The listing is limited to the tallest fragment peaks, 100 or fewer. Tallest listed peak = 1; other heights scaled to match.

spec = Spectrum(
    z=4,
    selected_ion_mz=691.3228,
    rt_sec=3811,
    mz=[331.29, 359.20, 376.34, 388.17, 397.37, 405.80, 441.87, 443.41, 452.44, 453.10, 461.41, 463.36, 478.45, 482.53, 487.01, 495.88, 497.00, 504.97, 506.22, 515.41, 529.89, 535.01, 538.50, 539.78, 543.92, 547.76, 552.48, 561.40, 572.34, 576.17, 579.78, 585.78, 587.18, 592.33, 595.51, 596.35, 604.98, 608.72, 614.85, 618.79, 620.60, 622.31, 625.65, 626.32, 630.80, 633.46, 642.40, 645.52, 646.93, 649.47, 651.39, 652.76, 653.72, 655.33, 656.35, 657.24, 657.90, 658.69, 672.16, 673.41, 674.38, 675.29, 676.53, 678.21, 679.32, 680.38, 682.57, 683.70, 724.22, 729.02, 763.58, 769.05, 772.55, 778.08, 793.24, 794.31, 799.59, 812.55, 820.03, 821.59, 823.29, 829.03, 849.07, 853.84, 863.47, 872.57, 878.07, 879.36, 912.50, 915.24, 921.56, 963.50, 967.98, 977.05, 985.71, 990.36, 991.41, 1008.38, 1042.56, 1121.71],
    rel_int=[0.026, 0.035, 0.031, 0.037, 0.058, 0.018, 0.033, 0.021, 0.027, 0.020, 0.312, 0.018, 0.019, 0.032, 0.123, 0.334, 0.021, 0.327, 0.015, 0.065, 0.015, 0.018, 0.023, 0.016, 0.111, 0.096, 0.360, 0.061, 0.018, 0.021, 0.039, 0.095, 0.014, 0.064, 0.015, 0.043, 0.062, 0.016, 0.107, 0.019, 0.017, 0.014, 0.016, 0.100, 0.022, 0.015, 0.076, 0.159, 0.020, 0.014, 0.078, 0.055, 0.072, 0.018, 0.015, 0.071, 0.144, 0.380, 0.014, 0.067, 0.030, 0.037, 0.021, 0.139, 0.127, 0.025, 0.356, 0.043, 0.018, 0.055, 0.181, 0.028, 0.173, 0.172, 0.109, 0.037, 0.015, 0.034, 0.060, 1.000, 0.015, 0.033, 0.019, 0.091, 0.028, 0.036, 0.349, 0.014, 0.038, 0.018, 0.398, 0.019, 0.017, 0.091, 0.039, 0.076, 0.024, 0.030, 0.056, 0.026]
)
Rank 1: (tmt)-AGM(ox)SSNQSISS(ph)PVLDAVPRT(ph)PSR (0.80); (tmt)-AGM(ox)SSNQSISS(ph)PVLDAVPRTPS(ph)R (0.15)
The peaks do not settle the modification site.
Protein's organism: Homo sapiens
Neutral mass: 2761.262 Da
Identified fragments, assuming the first:
- y3 +PSR, 359.20
- y13(2+), 778.08
- y15(2+) +IS, 878.07
- y15(3+), 585.78
- y16(2+) +S, 921.56
- y16(3+), 614.85
- y18(2+) +NQ, 1042.56
- b3 +(tmt)-AGM(ox), 504.97
- b4 +S, 592.33
- b7(2+) +SNQ, 461.41
- b8 +S, 1008.38
- y5-18, 678.21
- y14-98(2+), 772.55
- y16-98(2+), 872.57
- b3-18, 487.01
- b8-18, 990.36
- y14(3+) or y10-98(2+), 547.76
- y12-98(2+) or y11(2+), 645.52
- y6 or b6, 793.24
- y14(2+) or y22(3+), 821.59

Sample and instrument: Organism: Homo sapiens. Recorded for this sample: strain: HEK293T; material: cells; extract: phosphopeptide enrichment (Fe-NTA); fraction: 4. The enzyme used for digestion was trypsin. Setup: Orbitrap Fusion Lumos, CID. MS2 resolution: low (0.5 m/z tolerance).